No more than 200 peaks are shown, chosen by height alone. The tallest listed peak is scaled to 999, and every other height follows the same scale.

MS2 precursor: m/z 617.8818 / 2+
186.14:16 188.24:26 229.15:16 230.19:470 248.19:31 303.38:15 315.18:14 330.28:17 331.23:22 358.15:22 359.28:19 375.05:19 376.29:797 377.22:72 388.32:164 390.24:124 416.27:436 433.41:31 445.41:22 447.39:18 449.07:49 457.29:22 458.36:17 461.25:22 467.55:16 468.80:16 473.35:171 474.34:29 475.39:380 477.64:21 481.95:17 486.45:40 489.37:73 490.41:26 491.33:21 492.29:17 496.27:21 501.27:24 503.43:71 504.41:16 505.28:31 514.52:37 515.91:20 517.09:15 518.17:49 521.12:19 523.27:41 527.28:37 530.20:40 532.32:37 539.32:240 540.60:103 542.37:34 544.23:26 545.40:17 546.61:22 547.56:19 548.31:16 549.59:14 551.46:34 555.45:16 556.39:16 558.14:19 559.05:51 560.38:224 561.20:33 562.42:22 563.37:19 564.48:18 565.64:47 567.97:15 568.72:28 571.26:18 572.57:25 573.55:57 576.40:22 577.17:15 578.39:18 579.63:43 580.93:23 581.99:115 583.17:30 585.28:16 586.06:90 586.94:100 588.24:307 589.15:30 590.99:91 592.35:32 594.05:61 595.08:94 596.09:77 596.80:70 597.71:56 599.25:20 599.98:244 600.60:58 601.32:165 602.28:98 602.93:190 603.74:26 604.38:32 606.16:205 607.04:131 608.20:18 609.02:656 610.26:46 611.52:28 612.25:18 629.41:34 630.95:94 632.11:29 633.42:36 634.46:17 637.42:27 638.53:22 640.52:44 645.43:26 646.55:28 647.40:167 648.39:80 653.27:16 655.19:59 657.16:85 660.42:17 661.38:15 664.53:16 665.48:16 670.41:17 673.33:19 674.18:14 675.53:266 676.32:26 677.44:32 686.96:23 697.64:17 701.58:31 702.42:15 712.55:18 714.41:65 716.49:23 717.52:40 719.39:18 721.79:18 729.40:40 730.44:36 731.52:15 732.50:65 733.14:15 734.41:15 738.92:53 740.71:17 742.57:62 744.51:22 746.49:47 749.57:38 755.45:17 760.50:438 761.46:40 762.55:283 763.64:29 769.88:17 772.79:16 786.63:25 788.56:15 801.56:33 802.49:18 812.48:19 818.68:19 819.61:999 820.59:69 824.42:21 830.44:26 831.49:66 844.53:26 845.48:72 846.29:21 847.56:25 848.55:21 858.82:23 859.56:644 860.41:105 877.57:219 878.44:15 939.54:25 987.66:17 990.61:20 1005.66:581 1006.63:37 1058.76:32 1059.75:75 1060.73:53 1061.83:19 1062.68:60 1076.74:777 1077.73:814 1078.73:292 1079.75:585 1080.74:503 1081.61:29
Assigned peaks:
y1: 376.29
y1 iso1: 377.22
a1: 388.32
b1: 416.27
a2: 445.41
b2: 473.35
b2 iso1: 474.34
y2: 475.39
a3: 532.32
b3-H2O: 542.37
b3: 560.38
b3 iso1: 561.20
prec-H2O++: 609.02
b4-H2O: 629.41
b4: 647.40
b4 iso1: 648.39
y4: 675.53
b5-H2O: 742.57
y5-H2O: 744.51
b5: 760.50
b5 iso1: 761.46
y5: 762.55
y5 iso1: 763.64
y6-H2O: 801.56
y6-H2O iso1: 802.49
y6: 819.61
y6 iso1: 820.59
b6: 859.56
b6 iso1: 860.41
Candidate: [+229.1629]-WGSSIVK[+229.1629] 90% or [+229.1629]-WGSSLVK[+229.1629] 5%
Mass alone cannot separate the I and L versions.
Stretches of unproven order: none

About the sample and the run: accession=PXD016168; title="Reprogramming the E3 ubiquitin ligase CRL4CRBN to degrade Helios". The sample is from Homo sapiens. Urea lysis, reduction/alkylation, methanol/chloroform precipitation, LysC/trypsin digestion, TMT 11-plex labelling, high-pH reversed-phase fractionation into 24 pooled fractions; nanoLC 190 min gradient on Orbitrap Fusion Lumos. Conditions of this sample: run type: fraction series; strain: Jurkat; material: cells; health: T-cell acute lymphoblastic leukemia cell line; time: 4 hours; tmt channels: vehicle (DMSO) x3, ALV1 1 µM, ALV2 1 µM; fraction: 17. The protease here was trypsin. Mass spectrometer Orbitrap Fusion Lumos, fragmentation CID. Fragment m/z values are accurate only to about 0.5.